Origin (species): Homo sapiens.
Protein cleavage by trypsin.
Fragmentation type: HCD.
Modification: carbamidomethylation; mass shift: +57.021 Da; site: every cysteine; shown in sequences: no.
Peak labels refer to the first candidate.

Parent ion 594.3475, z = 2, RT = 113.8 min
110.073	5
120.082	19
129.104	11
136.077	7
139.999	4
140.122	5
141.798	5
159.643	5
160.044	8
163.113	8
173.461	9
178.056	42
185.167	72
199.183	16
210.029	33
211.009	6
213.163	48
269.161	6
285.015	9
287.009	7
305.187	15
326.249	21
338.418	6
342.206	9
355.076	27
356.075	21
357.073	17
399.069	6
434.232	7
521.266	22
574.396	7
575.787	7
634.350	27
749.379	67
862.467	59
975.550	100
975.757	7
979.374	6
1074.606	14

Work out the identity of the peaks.
ion	m/z
y3	305.187
y4	434.232
y5	521.266
y6	634.350
y7	749.379
y8	862.467
y9	975.550
b2	213.163
b3	326.249
y1-H2O	129.104
a2	185.167
int LLD	342.206

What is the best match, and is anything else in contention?
LVLLDLSEGTK (confidence 0.99)

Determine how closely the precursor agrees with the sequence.
Error in ppm: -0.4 (calculated m/z 594.3477).

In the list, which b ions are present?
b2 and b3.

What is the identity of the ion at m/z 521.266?
What appears at m/z 521.266 is y5, namely the last 5 residues (SEGTK), charge 1+.